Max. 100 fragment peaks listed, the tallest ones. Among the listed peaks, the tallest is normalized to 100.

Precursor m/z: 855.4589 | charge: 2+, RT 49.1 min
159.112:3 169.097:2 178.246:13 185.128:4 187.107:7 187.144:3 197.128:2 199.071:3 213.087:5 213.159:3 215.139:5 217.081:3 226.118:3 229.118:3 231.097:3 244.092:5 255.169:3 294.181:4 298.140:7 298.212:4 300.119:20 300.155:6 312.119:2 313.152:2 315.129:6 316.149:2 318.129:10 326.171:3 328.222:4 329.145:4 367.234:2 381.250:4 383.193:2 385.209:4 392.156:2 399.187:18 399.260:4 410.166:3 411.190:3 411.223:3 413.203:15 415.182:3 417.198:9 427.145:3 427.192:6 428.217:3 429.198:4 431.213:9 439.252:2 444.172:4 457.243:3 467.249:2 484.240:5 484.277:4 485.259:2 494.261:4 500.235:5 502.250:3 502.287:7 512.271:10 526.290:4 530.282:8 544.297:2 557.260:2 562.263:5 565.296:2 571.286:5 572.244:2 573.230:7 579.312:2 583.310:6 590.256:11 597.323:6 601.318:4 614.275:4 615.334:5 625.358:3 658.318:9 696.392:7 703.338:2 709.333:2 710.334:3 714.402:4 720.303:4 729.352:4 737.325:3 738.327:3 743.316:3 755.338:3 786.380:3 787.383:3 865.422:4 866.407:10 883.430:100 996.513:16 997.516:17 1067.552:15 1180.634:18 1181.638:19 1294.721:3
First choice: VSETIIAIPGASNYFK
ID confidence: 0.99
Calculated monoisotopic mass: 1708.9036 Da
Explained intensity: 67%
Backbone bonds with an ion: 13 of 15
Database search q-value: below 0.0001
Measured neutral mass: 1708.903 Da
Stretches of unproven order: V1-S2, F15-K16
Peak labels: y8+ at 883.43; internal SET-H2O at 300.12; y11+ isotope at 1181.64; y11+ at 1180.63; b4-H2O+ at 399.19; y9+ isotope at 997.52; y9+ at 996.51; y10+ at 1067.55; internal PGASNY at 590.26; b5-H2O+ at 512.27; internal SET at 318.13; y8-NH3+ at 866.41; internal SETI at 431.21; b4+ at 417.20; y5+ at 658.32; b5+ at 530.28; b7-H2O+ at 696.39; b2+ at 187.11; a5+ at 502.29; b3-H2O+ at 298.14; internal PGASN at 427.19; internal TI at 215.14; y4+ at 571.29; internal ET-H2O at 213.09; y8-H2O+ at 865.42; y2+ at 294.18; internal IA at 185.13; internal TII at 328.22; y6+ at 729.35; internal TIIA at 399.26; internal IIA at 298.21; b7+ at 714.40; internal SE at 217.08; internal ET at 231.10; b6-H2O+ at 625.36; y7+ isotope at 787.38; y7+ at 786.38; internal TI-CO at 187.14; internal SE-H2O at 199.07; a2+ at 159.11; internal PGA at 226.12; y3+ at 457.24; internal PGAS at 313.15; b3+ at 316.15; internal TI-H2O at 197.13; b2-H2O+ at 169.10

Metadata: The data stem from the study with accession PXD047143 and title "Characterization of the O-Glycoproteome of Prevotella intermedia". This one is from Prevotella intermedia ATCC 25611 = DSM 20706. Recorded for this sample: strain: ATCC 25611. The proteins were cleaved with trypsin. Instrument: Orbitrap Fusion Lumos.